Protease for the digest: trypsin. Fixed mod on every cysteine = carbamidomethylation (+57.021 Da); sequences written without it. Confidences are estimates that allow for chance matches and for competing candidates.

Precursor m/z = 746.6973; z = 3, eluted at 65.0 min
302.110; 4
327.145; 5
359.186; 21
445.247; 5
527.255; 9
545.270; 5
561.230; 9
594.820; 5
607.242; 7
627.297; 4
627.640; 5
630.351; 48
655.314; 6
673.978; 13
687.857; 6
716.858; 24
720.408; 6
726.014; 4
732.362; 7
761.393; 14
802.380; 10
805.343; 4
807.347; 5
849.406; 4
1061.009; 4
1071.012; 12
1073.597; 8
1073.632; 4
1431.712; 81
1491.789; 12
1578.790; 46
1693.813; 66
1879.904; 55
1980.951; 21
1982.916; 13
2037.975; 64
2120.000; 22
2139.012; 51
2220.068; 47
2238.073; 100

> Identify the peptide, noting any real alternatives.
VTGTWDFGADDALKMPSGTLR
Confidence: confident
Other contenders: none found

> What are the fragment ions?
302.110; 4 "internal-WD"
327.145; 5 "?"
359.186; 21 "b4"
445.247; 5 "y8^2"
527.255; 9 "b5-H2O"
545.270; 5 "b5"
561.230; 9 "?"
594.820; 5 "y11^2"
607.242; 7 "?"
627.297; 4 "?"
627.640; 5 "?"
630.351; 48 "y6"
655.314; 6 "?"
673.978; 13 "?"
687.857; 6 "y13^2"
716.858; 24 "?"
720.408; 6 "?"
726.014; 4 "?"
732.362; 7 "?"
761.393; 14 "y7"
802.380; 10 "?"
805.343; 4 "?"
807.347; 5 "?"
849.406; 4 "?"
1061.009; 4 "y20-H2O^2"
1071.012; 12 "?"
1073.597; 8 "y10"
1073.632; 4 "?"
1431.712; 81 "y14"
1491.789; 12 "?"
1578.790; 46 "y15"
1693.813; 66 "y16"
1879.904; 55 "y17"
1980.951; 21 "y18"
1982.916; 13 "?"
2037.975; 64 "y19"
2120.000; 22 "?"
2139.012; 51 "y20"
2220.068; 47 "?"
2238.073; 100 "parent"

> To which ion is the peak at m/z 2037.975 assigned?
What appears at m/z 2037.975 is y19, namely the last 19 residues (GTWDFGADDALKMPSGTLR), charge 1+.

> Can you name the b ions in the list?
b4 and b5.

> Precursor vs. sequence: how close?
Using the theoretical m/z of 746.7002, one obtains an error of -3.8 ppm.